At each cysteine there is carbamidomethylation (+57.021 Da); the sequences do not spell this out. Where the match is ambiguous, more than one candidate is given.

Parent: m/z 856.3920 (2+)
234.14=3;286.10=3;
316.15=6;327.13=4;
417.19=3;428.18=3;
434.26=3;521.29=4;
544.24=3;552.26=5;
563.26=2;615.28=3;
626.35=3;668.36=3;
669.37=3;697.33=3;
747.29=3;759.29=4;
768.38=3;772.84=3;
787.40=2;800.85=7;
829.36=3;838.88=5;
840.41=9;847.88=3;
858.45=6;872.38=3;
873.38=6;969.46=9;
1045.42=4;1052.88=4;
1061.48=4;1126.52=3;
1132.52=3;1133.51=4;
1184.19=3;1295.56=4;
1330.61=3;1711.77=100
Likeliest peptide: IN(deam)STYYEGDFSSLSK
ID confidence: good, 95%
Modifications: deamidation on N2
Chemical formula: C76H110N16O29
Mass error: +4.1 ppm
Explained intensity: 64%
Bond coverage: 9 of 14
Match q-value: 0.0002
Source protein: Hypothetical lipoprotein (Fjoh_1066, A5FL25)
Position in protein: 110-124
Observed mass: 1710.769 Da
Order taken from the database: I1-S3, G8-D9, S12-L13, S14-K15
Peak annotations: y2 = 234.14, b3 = 316.15, b4 = 417.19, int(TYY) = 428.18, y4 = 434.26, y5 = 521.29, y6 = 668.36, y8 = 840.41, precursor-17^2 = 847.88, b7 = 872.38, y9 = 969.46, y10 = 1132.52, y10 iso1 = 1133.51, y11 = 1295.56, precursor = 1711.77

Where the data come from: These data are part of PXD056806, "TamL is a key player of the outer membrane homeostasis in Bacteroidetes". The analysed material came from Flavobacterium johnsoniae. The sample: medium: CYE medium. Enzyme: trypsin. Instrument of acquisition: timsTOF Pro.